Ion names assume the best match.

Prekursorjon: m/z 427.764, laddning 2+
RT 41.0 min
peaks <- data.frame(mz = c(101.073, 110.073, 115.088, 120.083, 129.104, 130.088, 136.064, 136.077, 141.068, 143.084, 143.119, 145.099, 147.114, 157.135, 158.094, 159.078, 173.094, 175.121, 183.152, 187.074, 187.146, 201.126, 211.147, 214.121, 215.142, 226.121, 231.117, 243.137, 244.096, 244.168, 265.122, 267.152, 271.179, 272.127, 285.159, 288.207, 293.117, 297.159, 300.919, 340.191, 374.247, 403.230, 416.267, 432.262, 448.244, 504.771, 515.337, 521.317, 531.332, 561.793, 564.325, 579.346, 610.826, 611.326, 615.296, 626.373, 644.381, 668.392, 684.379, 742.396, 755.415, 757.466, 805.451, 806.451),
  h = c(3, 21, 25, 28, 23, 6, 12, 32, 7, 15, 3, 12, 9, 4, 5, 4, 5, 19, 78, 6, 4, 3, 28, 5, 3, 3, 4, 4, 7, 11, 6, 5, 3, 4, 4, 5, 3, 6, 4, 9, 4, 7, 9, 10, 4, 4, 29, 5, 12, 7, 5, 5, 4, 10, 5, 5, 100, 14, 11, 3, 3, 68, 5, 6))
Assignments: 644.381 = y5; 183.152 = a2; 757.466 = y6; 515.337 = y4; 211.147 = b2; 175.121 = y1; 340.191 = b3; 416.267 = y3; 288.207 = y2; 158.094 = y1-NH3; 626.373 = y5-H2O; 243.137 = internal-LE; 271.179 = y2-NH3; 101.073 = imm. Q; 215.142 = internal-LE-CO
Top candidate: PLEVQIR
Confidence: 99%
Competing matches: -
Modified residues: none | Monoisotopic mass: 853.5022 Da | Intensity explained: 48% | Cleavages seen: 6 of 6 | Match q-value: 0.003

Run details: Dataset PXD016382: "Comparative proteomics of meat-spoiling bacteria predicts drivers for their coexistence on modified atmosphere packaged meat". Recorded for this sample: material: bacterial cells; medium: meat simulation medium; time: exponential growth phase. Proteins were cut into peptides with trypsin. Instrument used: Q Exactive HF-X. Fragmentation used: HCD.